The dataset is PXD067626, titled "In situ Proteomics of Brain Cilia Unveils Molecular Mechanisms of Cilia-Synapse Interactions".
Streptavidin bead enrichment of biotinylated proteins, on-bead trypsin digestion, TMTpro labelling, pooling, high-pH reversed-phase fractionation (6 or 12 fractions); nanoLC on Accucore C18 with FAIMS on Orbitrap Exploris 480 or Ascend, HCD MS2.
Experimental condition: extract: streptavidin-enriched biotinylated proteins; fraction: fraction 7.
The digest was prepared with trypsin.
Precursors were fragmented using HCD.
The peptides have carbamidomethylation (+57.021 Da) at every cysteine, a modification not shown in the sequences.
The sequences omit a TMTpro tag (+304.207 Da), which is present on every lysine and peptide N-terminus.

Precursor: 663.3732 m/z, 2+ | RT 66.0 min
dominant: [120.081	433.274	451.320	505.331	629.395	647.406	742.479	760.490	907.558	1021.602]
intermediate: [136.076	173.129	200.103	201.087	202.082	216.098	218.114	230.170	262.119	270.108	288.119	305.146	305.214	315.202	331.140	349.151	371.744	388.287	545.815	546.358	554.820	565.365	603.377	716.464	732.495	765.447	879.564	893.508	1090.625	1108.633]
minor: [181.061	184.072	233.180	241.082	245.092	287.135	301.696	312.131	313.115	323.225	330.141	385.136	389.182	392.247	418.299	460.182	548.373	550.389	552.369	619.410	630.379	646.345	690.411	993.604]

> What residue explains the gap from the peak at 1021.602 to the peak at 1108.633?
With a residue mass of 87.032, serine (S) matches the gap of 87.031.

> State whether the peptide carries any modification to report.
None.

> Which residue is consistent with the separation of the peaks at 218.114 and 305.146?
The spacing comes out at 87.032. That corresponds to serine (S), residue mass 87.032.

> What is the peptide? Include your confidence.
QLTIFNSQA
Match probability: 99%

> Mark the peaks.
  218.11 y2
  305.15 y3
  433.27 b1
  546.36 b2
  647.41 b3
  760.49 b4
  907.56 b5
  1021.60 b6
  1108.63 b7
  200.10 y2-H2O
  201.09 y2-NH3
  287.14 y3-H2O
  288.12 y3-NH3
  629.40 b3-H2O
  630.38 b3-NH3
  742.48 b4-H2O
  1090.63 b7-H2O
  619.41 a3
  732.50 a4
  879.56 a5
  993.60 a6
  184.07 int NS-H2O
  202.08 int NS
  216.10 int SQ
  262.12 int FN
  312.13 int NSQ-H2O
  330.14 int NSQ
  331.14 int FNS-H2O
  349.15 int FNS
  120.08 immonium F
  305.21 intact tag

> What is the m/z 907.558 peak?
At m/z 907.558: b5, corresponding to the first 5 residues (QLTIF), charge 1+.